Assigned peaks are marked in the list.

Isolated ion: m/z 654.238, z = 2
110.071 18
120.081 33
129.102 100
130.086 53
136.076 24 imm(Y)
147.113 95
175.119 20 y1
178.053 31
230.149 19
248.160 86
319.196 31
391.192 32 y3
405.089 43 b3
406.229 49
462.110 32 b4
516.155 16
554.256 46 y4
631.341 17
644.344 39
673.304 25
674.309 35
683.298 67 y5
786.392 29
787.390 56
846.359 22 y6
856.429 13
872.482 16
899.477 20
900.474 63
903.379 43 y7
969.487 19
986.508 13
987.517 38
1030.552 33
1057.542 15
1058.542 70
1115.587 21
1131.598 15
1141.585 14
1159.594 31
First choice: C[Carbamidomethyl]N[Ammonia-loss]M[Oxidation]GYEYSER 0.90
Modifications: carbamidomethylation on C1, ammonia loss on N2 and oxidation on M3
Molecular formula: C53H74N14O21S2
Theoretical neutral mass: 1306.4594 Da
Matched intensity: 23%
Bond coverage: 6 of 9
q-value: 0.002
Species: Homo sapiens
Measured neutral mass: 1306.461 Da

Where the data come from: Organism of origin: Homo sapiens. Recorded for this sample: material: depleted plasma; treatment: adalimumab; clinical group: axial spondyloarthritis, non-responder. Protease for the digest: trypsin. MS used: Q Exactive HF.